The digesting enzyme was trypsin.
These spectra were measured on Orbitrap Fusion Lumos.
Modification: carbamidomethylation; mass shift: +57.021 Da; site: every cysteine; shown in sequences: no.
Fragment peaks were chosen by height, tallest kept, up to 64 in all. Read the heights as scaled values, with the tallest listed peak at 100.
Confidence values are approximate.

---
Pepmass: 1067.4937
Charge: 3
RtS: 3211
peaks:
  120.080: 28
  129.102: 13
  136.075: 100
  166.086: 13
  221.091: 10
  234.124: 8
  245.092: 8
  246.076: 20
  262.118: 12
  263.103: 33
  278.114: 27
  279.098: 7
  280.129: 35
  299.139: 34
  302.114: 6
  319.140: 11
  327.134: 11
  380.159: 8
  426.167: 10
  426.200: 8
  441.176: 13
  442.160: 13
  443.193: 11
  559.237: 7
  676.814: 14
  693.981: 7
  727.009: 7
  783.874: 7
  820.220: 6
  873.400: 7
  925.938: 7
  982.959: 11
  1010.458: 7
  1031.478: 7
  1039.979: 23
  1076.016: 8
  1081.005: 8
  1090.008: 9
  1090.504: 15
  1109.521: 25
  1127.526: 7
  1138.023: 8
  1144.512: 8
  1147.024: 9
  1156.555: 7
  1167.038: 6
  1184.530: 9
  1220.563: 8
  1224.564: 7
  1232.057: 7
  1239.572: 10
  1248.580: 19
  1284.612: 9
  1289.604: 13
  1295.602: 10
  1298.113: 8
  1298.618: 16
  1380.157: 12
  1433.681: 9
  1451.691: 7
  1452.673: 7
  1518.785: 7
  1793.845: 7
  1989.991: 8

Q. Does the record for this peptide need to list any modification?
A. No reportable modification.

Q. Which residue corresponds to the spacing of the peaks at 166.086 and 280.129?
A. A residue mass of 114.043, that of asparagine (N), matches the observed gap of 114.043.

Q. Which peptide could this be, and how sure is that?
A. EDKADKDAHVWGVNLDGNNVNFGVYYNF
Confidence: 99%

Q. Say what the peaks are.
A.
120.080 immonium F
136.075 immonium Y
166.086 y1
262.118 y2-H2O
263.103 y2-NH3
278.114 internal-YN
280.129 y2
299.139 internal-YY-CO
319.140 internal-NFG
327.134 internal-YY
426.167 y3-NH3
426.200 b4-H2O
441.176 internal-YYN
443.193 y3
559.237 b5
676.814 b12++
873.400 b8
925.938 b17++
982.959 b18++
1010.458 b9
1039.979 b19++
1081.005 b20-NH3++
1109.521 b10
1138.023 b21-NH3++
1239.572 b23-H2O++
1248.580 b23++
1289.604 b24-NH3++
1295.602 b11
1298.113 b24++
1298.618 b24++ isotope
1433.681 b13-H2O
1451.691 b13
1452.673 b26-NH3++
1793.845 b16

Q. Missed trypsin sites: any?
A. 2 found, after K3 and K6.

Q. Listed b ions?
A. b5, b8, b9, b10, b11, b12, b13, b16, b17, b18, b19, b23 and b24.